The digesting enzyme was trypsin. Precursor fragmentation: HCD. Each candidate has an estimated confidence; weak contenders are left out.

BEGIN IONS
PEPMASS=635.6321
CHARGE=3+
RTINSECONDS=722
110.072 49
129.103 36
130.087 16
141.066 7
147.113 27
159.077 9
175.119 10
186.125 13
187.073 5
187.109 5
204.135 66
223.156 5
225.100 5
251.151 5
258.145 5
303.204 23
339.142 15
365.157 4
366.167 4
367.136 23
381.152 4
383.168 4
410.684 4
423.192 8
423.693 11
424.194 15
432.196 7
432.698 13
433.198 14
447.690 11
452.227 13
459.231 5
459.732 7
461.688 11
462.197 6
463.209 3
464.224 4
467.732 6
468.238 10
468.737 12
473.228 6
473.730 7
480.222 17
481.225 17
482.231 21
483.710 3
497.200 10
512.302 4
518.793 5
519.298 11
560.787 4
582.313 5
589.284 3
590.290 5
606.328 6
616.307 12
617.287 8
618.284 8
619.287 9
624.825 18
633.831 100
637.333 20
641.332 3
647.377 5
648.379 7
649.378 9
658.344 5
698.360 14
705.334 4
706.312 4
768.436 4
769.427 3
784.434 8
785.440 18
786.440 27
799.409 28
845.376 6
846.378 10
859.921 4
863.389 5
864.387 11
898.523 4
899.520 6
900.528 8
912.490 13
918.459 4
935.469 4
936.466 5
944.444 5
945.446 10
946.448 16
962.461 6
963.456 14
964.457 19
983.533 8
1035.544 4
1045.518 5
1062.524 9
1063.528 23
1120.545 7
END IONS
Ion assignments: imm. H 110.072; a2 159.077; y1 175.119; b2 187.073; b9^2 461.688; b10^2 497.200; y4 512.302; y10^2 560.787; y5 641.332; y6 698.360; y7 799.409; y16^2 859.921; y8 912.490; y9 983.533
Peptide: GEN(+0.98)GHTSTHALTGETVHR 80%